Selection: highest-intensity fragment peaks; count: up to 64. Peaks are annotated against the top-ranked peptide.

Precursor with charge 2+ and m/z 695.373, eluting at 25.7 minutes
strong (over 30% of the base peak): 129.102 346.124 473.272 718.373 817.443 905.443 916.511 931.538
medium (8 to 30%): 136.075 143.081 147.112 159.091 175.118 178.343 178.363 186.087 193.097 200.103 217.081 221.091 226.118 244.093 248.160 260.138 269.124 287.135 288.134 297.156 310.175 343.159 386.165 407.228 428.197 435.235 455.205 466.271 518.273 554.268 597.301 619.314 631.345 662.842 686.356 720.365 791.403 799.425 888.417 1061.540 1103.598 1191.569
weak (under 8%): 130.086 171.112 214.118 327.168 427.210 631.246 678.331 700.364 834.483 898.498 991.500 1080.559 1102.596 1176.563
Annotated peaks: 175.118 -> y1 +R; 435.235 -> y3 +PY; 834.483 -> y7; 931.538 -> y8 +P; 466.271 -> y8 2+; 217.081 -> b2 +TD; 346.124 -> b3 +E; 518.273 -> b10-NH3 2+; 136.075 -> Y immonium
Putative peptide: TDEIPSAIKPYR [99%]
Modifications: none
Calculated mass: 1388.7300 Da
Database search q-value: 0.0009
Order not shown by the fragments: T1-D2, S6-K9, P10-Y11

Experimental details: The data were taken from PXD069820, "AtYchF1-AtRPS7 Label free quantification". The origin of the sample is Arabidopsis thaliana. Sample details: material: whole seedlings; time: 11 days old. The peptides come from proteins digested with trypsin. MS instrument: Orbitrap Fusion Lumos | fragmentation: HCD.